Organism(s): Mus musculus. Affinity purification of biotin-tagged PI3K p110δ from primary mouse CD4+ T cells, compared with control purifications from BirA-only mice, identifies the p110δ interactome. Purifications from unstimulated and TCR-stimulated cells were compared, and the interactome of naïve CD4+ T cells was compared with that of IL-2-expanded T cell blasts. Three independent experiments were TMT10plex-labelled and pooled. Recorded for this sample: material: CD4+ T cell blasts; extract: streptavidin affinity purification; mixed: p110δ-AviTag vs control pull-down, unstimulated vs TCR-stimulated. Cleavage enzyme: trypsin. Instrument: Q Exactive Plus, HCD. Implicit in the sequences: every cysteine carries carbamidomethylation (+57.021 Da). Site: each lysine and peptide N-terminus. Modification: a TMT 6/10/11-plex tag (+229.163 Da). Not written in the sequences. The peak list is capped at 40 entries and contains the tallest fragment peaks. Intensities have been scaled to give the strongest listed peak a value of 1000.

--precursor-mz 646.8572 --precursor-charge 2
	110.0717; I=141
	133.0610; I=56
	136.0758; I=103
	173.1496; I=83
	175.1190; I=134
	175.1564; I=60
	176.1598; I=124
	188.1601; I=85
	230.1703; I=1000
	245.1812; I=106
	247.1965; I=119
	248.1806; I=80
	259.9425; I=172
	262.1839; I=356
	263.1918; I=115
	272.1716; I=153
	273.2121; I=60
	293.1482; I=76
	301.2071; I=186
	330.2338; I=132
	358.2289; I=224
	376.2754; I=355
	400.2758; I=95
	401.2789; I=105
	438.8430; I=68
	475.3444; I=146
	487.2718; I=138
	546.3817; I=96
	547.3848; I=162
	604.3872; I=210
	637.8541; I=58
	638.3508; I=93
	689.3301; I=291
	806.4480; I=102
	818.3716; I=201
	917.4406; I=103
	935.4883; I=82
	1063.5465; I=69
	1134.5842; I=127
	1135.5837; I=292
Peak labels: 376.28 y1 +K, 475.34 y2 +V, 604.39 y3 +E, 806.45 y5 +SD, 935.49 y6 +E, 358.23 b1 +Q, 487.27 b2 +E, 689.33 b4 +SD, 818.37 b5 +E, 917.44 b6 +V, 330.23 a1, 637.85 precursor-H2O^2+, 638.35 precursor-NH3^2+, 230.17 whole tag
Match: QESDEVK (99%)
Modified residues: only the fixed ones; Monoisotopic mass: 1291.7025 Da; Error: -2.1 ppm; Cleavages seen: 5 of 6; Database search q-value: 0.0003; Source protein: U3 small nucleolar ribonucleoprotein protein MPP10 (Mphosph10, Q810V0); Protein positions: 352-358; Neutral mass: 1291.700 Da; Residues whose order the peaks leave open: S3-D4